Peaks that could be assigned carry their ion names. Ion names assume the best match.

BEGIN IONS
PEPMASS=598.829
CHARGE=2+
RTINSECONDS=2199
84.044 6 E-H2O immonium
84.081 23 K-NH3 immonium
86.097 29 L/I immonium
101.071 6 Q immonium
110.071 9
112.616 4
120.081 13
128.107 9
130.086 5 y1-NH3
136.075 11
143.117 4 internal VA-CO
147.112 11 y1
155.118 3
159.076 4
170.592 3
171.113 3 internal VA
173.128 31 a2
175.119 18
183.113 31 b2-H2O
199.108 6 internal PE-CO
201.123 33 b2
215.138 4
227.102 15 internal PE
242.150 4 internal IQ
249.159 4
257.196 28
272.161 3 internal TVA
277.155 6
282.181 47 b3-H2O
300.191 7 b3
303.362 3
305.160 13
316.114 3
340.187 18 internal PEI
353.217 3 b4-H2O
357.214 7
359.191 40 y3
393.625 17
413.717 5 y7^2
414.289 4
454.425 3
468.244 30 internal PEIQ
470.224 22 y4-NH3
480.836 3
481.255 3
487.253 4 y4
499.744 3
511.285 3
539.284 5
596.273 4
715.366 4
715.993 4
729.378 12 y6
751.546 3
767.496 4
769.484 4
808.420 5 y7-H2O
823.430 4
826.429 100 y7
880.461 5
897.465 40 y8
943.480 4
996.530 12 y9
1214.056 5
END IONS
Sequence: VTVAPEIQPDK (high)
PTMs: none
Chemical formula: C53H89N13O18
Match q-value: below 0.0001
Precursor neutral mass: 1195.643 Da
Order not shown by the fragments: V1-T2, E6-I7, P9-D10

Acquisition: Sampled organism(s): Schistosoma mansoni. Sample details: material: esophageal fragment of adult worm; time: adult, 45 days after mouse infection. The digesting enzyme was trypsin. Data were collected on Q Exactive HF.